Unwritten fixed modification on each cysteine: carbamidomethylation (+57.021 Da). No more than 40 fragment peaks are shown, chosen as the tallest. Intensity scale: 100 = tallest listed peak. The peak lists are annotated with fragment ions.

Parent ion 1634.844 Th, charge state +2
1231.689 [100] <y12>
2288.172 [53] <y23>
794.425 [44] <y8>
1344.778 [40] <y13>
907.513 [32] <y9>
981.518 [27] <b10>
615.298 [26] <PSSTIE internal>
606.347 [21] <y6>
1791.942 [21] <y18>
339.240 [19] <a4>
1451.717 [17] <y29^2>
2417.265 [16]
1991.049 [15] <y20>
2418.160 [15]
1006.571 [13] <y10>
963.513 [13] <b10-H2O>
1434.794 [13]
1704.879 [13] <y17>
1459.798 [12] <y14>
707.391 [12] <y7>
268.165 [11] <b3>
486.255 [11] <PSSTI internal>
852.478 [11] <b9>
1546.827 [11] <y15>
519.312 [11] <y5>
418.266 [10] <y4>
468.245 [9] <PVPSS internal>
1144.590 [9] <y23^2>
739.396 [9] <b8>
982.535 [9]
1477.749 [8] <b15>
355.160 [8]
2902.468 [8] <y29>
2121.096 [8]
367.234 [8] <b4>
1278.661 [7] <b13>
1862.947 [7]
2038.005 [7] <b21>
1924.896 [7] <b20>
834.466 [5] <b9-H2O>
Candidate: LGPVPSSTIEPAEAQSASSDLPQVLSTSTGLTK (0.99)
Monoisotopic mass: 3267.6722 Da
Share of listed intensity explained: 89%
Cleavages seen: 19 of 32
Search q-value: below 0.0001
Neutral mass: 3267.673 Da
Stretches of unproven order: L1-P3, P5-T8, P11-E13, A14-Q15, A17-S18, P22-Q23, G30-K33

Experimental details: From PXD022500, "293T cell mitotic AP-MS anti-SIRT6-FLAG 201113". The sample is from Homo sapiens. Sample conditions: strain: HEK293T; material: cells; treatment: paclitaxel (mitotic arrest); time: mitosis; medium: DMEM with 10% fetal bovine serum; extract: anti-FLAG immunoprecipitation, in-gel digest. Digestion was done with trypsin. Instrument and fragmentation method: Q Exactive HF, HCD.